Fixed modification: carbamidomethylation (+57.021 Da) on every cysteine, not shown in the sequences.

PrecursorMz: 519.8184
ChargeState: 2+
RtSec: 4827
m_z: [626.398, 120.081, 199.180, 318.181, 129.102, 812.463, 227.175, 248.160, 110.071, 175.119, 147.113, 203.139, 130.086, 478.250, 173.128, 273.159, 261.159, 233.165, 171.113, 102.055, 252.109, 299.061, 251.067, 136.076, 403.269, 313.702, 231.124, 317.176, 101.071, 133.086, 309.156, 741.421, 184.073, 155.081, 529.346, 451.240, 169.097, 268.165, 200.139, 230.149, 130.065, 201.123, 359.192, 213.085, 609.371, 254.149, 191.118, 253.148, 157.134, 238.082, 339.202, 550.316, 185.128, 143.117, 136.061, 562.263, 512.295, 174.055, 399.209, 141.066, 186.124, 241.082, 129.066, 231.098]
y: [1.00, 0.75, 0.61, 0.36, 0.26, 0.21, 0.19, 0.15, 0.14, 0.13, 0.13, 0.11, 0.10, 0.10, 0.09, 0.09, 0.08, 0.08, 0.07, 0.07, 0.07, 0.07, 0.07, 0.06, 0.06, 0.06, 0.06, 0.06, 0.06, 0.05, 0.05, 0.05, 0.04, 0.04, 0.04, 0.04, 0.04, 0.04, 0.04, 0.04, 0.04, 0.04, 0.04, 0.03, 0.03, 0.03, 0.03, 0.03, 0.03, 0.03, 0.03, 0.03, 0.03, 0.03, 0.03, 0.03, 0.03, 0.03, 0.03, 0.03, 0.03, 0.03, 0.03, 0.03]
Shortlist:
* LIADPGLALR 99%
Modifications: none
Formula: C47H83N13O13
Backbone bonds with an ion: 5 of 9
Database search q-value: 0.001
Specificity: one end was not made by the enzyme
Residues whose order the peaks leave open: G6-L9
Assigned peaks:
mz,ion
175.119,y1
199.180,a2
227.175,b2
268.165,internal PGL
313.702,y6(2+)
339.202,internal PGLA
529.346,y5
609.371,y6-NH3
626.398,y6
741.421,y7
812.463,y8

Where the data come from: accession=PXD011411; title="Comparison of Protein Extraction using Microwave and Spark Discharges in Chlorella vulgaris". The sample derives from Chlorella vulgaris. Recorded for this sample: material: whole cells; treatment: spark discharge; extract: pellet; time: directly processed. The digest was prepared with trypsin. Fragmentation was carried out by HCD, with Q Exactive as the instrument.